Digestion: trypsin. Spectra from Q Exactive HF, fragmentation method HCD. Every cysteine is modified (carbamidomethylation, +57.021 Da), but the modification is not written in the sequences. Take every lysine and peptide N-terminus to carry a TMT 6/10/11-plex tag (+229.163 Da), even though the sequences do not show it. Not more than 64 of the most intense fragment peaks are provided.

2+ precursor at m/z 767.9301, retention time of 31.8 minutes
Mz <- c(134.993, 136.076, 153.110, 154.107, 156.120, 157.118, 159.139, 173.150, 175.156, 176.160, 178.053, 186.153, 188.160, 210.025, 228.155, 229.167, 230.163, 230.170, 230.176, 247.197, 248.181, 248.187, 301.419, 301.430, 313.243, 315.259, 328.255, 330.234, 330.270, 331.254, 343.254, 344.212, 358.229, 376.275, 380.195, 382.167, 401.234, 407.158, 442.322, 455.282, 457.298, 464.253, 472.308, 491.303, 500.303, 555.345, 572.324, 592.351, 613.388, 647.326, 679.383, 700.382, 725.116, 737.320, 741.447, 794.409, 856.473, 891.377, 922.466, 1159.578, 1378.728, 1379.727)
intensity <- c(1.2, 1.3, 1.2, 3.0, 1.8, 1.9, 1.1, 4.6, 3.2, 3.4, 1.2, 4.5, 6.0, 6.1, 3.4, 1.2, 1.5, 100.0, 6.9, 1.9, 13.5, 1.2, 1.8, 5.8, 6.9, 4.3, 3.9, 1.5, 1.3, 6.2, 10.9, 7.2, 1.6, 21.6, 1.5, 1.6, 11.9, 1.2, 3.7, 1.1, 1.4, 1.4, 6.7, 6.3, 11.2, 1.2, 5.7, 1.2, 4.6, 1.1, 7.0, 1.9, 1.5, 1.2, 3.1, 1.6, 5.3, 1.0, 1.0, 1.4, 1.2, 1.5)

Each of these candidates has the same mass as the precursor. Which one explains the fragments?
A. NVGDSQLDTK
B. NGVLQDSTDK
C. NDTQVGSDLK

Answer B: NGVLQDSTDK. b and y ions that find a matching peak: 5 for A, 13 for B and 3 for C.

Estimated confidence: confident, 99%
Interpreted peaks: 376.275 -> y_1, 491.303 -> y_2, 592.351 -> y_3, 679.383 -> y_4, 794.409 -> y_5, 922.466 -> y_6, 344.212 -> b_1, 401.234 -> b_2, 500.303 -> b_3, 613.388 -> b_4, 741.447 -> b_5, 856.473 -> b_6, 1159.578 -> b_9, 472.308 -> a_3, 230.170 -> cleaved tag